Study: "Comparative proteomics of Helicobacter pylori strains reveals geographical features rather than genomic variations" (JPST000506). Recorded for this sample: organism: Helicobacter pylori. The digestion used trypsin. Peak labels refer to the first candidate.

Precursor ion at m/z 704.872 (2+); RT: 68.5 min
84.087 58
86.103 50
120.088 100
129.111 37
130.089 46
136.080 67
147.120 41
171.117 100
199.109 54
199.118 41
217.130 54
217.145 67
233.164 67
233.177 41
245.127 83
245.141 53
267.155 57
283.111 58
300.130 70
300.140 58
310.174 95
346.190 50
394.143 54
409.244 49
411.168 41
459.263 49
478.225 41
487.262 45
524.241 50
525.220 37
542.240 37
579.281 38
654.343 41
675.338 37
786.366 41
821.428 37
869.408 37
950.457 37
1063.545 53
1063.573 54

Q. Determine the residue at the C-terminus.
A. K, lysine.

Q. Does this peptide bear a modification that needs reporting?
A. No, there is none to report.

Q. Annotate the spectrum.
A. 310.174 is y2 | 409.244 is y3 | 821.428 is y7 | 950.457 is y8 | 1063.573 is y9 | 654.343 is y11++ | 199.109 is b2 | 459.263 is b4 | 130.089 is y1-NH3 | 869.408 is b8-H2O | 171.117 is a2 | 300.130 is int(NGQ)

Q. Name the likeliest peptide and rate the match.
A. TPFLENGQLVYK
Probability correct: 0.99
Other candidates: n/a

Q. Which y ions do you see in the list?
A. y2, y3, y7, y8, y9 and y11.

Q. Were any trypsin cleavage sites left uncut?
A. None present.

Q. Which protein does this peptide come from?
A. Phosphogluconate dehydratase (edd, A0A7K1P239, Helicobacter pylori), residues 383 to 394.